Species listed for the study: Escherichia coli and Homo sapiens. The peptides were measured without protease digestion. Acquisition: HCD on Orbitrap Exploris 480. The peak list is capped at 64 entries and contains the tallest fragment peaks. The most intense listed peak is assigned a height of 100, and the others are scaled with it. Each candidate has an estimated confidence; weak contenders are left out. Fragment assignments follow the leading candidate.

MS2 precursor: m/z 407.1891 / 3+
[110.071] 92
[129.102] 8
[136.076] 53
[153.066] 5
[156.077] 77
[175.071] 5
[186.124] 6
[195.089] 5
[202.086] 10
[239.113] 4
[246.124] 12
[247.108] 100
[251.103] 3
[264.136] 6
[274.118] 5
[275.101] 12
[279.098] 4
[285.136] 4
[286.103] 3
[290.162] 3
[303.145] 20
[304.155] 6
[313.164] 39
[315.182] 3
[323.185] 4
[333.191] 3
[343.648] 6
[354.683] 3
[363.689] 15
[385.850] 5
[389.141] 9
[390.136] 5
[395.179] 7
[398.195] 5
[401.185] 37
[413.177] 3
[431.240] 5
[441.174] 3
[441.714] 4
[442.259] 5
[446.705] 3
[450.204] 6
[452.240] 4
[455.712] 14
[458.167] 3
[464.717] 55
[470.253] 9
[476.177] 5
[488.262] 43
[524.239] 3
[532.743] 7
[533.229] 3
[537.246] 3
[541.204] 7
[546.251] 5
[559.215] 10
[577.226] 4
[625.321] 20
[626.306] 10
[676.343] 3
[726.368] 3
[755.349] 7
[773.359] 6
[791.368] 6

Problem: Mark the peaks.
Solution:
110.071  immonium H
136.076  immonium Y
156.077  y1
186.124  int(GK)
195.089  int(HG)
239.113  int(TH)
251.103  int(YD-CO)
264.136  a2
274.118  b2-H2O
275.101  b2-NH3
279.098  int(YD)
285.136  y2-H2O
303.145  y2
313.164  y5^2
323.185  int(HGK)
333.191  int(GKF)
354.683  y6-H2O^2
363.689  y6^2
389.141  b3-H2O
398.195  y7-H2O^2
401.185  parent-H2O^3
431.240  y3
441.174  int(DSTH)
450.204  b8-H2O^2
455.712  y8-H2O^2
464.717  y8^2
470.253  y4-H2O
476.177  b4-H2O
488.262  y4
532.743  b9^2
537.246  y9-H2O^2
546.251  y9^2
577.226  b5-H2O
625.321  y5
726.368  y6

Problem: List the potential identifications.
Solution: QYDSTHGKFH (99%)

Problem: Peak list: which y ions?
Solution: y1, y2, y3, y4, y5, y6, y8 and y9.